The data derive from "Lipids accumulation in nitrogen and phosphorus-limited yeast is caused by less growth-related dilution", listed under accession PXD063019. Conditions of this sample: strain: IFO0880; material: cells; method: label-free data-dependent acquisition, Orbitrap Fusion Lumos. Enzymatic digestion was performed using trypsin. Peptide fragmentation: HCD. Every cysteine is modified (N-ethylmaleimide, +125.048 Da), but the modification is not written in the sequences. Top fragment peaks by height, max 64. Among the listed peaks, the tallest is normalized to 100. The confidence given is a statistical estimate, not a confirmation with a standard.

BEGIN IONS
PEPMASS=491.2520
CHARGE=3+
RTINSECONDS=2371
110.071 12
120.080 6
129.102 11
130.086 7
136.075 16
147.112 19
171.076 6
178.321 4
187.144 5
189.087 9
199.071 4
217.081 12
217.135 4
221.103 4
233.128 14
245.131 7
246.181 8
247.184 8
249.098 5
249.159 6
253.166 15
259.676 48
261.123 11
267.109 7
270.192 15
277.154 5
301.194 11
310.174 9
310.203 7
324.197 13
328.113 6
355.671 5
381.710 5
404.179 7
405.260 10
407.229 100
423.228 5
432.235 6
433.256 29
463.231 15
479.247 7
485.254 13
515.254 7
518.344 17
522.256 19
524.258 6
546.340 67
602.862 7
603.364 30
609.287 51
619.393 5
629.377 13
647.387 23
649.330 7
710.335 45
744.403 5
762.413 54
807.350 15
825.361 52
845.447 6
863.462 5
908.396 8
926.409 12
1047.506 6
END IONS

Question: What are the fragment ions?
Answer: y1 +K = 147.112; y2 +Y = 310.174; y3 +P = 407.229; y4 +D = 522.256; y5 +S = 609.287; y6 +T = 710.335; y6 2+ = 355.671; y7 +D = 825.361; y8 +T = 926.409; b2 +IR = 270.192; b3 +Y = 433.256; b4 +L = 546.340; b5 +T = 647.387; b5 2+ = 324.197; b6 +D = 762.413; b6 2+ = 381.710; b7 +T = 863.462; b7 2+ = 432.235; y1-H2O = 129.102; y1-NH3 = 130.086; y7-H2O = 807.350; y7-H2O 2+ = 404.179; y8-H2O = 908.396; b2-NH3 = 253.166; b5-H2O = 629.377; b6-H2O = 744.403; b7-H2O = 845.447; b7-H2O 2+ = 423.228; b9-H2O = 1047.506; b9-H2O 2+ = 524.258; a3 = 405.260; a4 = 518.344; a5 = 619.393; internal-TS-H2O = 171.076; internal-TS = 189.087; internal-TD-H2O = 199.071; internal-TD = 217.081; internal-PY-CO = 233.128; internal-YL-CO = 249.159; internal-PY = 261.123; internal-YL = 277.154; immonium Y = 136.075

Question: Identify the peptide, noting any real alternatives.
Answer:
1. IRYLTDTSDPYK (prob. 99%)

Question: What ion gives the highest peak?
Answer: Assignment for m/z 407.229: y3, i.e. the last 3 residues (PYK), charge 1+.